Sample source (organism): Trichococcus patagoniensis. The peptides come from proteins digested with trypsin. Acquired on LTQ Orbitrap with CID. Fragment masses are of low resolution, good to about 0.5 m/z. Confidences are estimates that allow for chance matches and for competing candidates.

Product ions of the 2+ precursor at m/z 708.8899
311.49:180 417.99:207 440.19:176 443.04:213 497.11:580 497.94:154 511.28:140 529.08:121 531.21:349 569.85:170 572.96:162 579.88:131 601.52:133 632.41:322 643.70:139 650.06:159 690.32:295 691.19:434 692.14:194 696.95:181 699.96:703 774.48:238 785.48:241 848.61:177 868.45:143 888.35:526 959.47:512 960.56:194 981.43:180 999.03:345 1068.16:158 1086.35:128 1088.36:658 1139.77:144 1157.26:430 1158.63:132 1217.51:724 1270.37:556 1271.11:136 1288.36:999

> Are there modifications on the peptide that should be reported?
No.

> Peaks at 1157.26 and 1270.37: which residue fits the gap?
The peaks are 113.11 apart, matching leucine or isoleucine (L/I) with residue mass 113.08.

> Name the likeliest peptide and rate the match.
KAEEANAATISALK
Certainty: 99%

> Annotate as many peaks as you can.
417.99 -> y4, 440.19 -> b4-H2O, 511.28 -> b5-H2O, 529.08 -> b5, 531.21 -> y5, 632.41 -> y6, 699.96 -> prec-H2O++, 774.48 -> y8, 888.35 -> y9, 959.47 -> y10, 960.56 -> y10 M+1, 981.43 -> b10-H2O, 1086.35 -> b11, 1088.36 -> y11, 1157.26 -> b12, 1217.51 -> y12, 1270.37 -> b13, 1288.36 -> y13

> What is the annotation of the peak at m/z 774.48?
m/z 774.48 corresponds to y8, i.e. the last 8 residues (AATISALK), charge 1+.